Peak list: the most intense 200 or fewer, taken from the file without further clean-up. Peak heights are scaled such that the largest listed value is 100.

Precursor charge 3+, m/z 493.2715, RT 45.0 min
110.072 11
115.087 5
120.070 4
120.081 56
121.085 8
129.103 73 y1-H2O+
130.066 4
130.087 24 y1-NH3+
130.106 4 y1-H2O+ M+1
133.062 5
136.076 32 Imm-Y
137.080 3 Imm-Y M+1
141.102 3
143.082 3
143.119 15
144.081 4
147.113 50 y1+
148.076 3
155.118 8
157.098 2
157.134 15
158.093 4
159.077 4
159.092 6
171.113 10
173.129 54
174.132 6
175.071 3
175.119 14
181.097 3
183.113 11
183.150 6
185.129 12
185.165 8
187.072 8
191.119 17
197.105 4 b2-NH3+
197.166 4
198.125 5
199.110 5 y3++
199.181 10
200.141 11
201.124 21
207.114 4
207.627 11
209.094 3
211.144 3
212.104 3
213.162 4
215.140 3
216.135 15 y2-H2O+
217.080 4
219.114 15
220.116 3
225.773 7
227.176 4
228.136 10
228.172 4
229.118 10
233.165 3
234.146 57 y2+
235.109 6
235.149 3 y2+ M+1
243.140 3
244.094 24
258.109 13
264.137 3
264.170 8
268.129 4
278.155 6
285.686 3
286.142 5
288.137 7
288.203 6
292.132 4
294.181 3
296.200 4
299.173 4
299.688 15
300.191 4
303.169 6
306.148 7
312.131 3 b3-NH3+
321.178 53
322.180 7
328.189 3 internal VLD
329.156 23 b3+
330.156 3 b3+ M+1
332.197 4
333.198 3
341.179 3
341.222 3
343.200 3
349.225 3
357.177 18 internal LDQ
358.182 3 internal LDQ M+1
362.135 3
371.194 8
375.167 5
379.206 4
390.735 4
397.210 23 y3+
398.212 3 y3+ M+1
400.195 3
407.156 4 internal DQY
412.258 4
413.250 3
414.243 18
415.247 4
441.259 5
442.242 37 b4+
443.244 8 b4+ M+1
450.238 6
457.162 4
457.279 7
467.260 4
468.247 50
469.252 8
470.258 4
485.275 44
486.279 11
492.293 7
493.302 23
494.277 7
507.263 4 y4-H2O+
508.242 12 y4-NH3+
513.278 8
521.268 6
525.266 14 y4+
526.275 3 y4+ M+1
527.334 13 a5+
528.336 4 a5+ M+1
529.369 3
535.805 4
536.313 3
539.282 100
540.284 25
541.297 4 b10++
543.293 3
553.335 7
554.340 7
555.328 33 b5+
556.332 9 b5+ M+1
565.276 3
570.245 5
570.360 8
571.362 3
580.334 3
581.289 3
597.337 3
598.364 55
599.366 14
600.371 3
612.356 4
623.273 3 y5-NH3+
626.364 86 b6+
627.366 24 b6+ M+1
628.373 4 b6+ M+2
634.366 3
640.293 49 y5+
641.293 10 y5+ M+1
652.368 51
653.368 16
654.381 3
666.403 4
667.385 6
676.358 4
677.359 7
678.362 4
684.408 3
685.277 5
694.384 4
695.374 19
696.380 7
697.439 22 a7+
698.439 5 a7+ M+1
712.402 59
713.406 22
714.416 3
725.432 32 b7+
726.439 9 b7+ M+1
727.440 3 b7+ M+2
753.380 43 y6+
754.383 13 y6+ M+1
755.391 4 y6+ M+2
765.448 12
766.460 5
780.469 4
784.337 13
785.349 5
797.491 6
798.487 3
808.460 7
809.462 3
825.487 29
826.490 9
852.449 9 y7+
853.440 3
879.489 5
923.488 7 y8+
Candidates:
1. GRDIIAVLDQYSK (confidence 0.99)
Monoisotopic mass: 1476.7936 Da; Precursor mass error: -0.7 ppm; Matched intensity: 35%; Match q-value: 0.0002; Order not fixed by the main ion series: G1-D3

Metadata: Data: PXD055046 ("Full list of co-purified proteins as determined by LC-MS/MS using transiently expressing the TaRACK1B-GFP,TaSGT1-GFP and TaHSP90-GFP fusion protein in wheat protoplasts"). The sample was taken from Triticum aestivum. Recorded for this sample: material: protoplasts; genotype: transient expression of TaSGT1-GFP; treatment: bait TaSGT1-GFP; time: 16 h after transfection; extract: immunoprecipitation eluate. Protease used: trypsin. MS/MS fragmentation: HCD.